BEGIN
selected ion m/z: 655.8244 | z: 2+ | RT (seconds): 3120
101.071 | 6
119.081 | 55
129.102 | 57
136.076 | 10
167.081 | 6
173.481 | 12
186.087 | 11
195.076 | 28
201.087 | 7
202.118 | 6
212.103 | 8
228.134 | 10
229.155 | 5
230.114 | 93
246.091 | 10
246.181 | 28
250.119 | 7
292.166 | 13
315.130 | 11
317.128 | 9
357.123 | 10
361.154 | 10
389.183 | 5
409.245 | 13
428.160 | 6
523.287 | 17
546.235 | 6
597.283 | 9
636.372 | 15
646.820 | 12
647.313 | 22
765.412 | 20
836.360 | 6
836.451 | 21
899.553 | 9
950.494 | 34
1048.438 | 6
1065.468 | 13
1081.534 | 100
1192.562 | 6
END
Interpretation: TQMNAELNYKV
Certainty: very strong, 99%
Mods: none; Molecular formula: C56H91N15O19S; Precursor mass error: +0.5 ppm; Bond coverage: 9 of 10; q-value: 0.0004; From protein: Glycolipid transfer protein (GLTP, Q9NZD2); Location: 199-209; Residues the ladder does not order: T1-Q2
Ions assigned: 1081.534 -> y9, 230.114 -> b2, 950.494 -> y8, 246.181 -> y2, 647.313 -> precursor-NH3^2, 836.451 -> y7, 765.412 -> y6, 523.287 -> y4, 636.372 -> y5, 409.245 -> y3, 292.166 -> int(YK), 1065.468 -> b9, 646.820 -> precursor-H2O^2, 186.087 -> int(NA), 315.130 -> int(NAE), 228.134 -> int(LN), 361.154 -> b3, 136.076 -> Imm-Y, 246.091 -> int(MN), 597.283 -> b10^2, 317.128 -> int(MNA), 212.103 -> b2-H2O, 201.087 -> int(AE), 1192.562 -> y10-NH3, 202.118 -> a2, 101.071 -> Imm-Q, 1048.438 -> b9-NH3, 546.235 -> b5, 229.155 -> y2-NH3

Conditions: The biological source of the sample is Homo sapiens. No enzymatic digestion preceded the measurement of these peptides. Measured on Orbitrap Fusion (HCD).